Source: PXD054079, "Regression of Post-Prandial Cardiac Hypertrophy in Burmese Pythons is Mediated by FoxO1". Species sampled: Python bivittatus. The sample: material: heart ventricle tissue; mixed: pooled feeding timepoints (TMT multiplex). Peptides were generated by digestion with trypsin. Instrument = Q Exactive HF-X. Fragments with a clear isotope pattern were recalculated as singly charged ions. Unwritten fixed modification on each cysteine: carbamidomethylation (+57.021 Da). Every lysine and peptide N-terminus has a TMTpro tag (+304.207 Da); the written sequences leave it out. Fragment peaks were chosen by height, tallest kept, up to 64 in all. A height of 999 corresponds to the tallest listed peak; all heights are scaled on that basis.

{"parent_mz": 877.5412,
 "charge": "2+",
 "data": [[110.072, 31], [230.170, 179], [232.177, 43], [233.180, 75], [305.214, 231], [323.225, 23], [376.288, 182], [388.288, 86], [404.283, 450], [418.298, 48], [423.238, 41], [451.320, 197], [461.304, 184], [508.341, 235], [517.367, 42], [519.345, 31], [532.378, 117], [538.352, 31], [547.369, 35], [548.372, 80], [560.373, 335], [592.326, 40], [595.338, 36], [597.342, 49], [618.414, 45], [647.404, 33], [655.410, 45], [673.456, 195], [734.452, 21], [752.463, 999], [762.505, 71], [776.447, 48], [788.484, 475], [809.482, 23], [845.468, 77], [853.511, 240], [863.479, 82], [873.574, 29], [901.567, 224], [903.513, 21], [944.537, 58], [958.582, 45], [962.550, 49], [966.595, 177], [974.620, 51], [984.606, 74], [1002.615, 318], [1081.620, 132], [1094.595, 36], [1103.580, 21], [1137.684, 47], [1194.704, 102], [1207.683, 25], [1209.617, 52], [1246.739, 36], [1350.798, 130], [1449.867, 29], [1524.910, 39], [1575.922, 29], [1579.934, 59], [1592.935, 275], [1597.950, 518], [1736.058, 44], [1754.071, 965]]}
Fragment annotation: cleaved tag = 305.214 | a1 = 376.288 | b1 = 404.283 | y1 = 451.320 | b2 = 461.304 | y2 = 508.341 | a3 = 532.378 | b3 = 560.373 | y3 = 655.410 | b4 = 673.456 | y4-18 = 734.452 | y4 = 752.463 | b5 = 788.484 | y5 = 853.511 | a6 = 873.574 | b6 = 901.567 | y6 = 966.595 | a7 = 974.620 | b7-18 = 984.606 | b7 = 1002.615 | y7 = 1081.620 | y8 = 1194.704 | b9 = 1246.739 | y10 = 1350.798 | prec = 1754.071
Possible identities: {"VGVIDLTPFGK": 0.99}
Modified residues: only the fixed ones | Formula: C70[13C]14H138N14[15N]4O21 | Theoretical neutral mass: 1753.0635 Da | Backbone bonds with an ion: 10 of 10 | From protein: L-amino-acid oxidase (DMGDH, A0A9F5N428) | Residues: 538-548 | Species: Python bivittatus | Observed mass: 1753.068 Da | Order not shown by the fragments: none